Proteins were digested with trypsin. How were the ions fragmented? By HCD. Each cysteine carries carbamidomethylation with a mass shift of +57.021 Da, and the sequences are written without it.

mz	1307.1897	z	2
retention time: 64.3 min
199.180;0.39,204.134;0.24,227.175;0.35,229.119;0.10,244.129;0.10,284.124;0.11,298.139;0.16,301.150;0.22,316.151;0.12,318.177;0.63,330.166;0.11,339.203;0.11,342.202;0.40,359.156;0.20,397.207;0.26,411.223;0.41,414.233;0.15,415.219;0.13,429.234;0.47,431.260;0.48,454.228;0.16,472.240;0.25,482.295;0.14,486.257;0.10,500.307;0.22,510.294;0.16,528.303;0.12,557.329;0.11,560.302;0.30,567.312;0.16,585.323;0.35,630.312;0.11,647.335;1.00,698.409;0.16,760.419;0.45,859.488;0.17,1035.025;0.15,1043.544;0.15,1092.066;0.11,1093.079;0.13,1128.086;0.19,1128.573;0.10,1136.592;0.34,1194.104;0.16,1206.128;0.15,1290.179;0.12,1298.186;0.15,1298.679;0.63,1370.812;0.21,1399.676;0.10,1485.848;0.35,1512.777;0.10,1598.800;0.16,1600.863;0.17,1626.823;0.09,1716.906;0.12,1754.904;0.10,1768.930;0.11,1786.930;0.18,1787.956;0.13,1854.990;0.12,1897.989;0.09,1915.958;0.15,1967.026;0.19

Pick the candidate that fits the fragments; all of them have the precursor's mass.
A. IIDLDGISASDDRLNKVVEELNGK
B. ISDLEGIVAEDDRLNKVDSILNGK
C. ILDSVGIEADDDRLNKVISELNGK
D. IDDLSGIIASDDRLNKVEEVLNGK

C

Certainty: very high, 99%
Fragment matches: a2 199.180; y2 204.134; b2 227.175; int LD 229.119; int SVG 244.129; int LDS-18 298.139; y3-17 301.150; int LDS 316.151; y3 318.177; int ISE 330.166; b3 342.202; int DSVG 359.156; b4-18 411.223; y4-17 414.233; int LDSV 415.219; b4 429.234; y4 431.260; a5 500.307; b5-18 510.294; b5 528.303; a6 557.329; y5 560.302; b6-18 567.312; b6 585.323; y6-17 630.312; y6 647.335; b7 698.409; y7 760.419; y8 859.488; y19-17(2+) 1035.025; y19(2+) 1043.544; b20(2+) 1092.066; y20(2+) 1093.079; y21-17(2+) 1128.086; y21(2+) 1136.592; y22(2+) 1194.104; parent-18(2+) 1298.186; parent-17(2+) 1298.679; y12 1370.812; b13 1399.676; y13 1485.848; y14 1600.863; b16 1754.904; y16-18 1768.930; y16 1786.930; y17 1915.958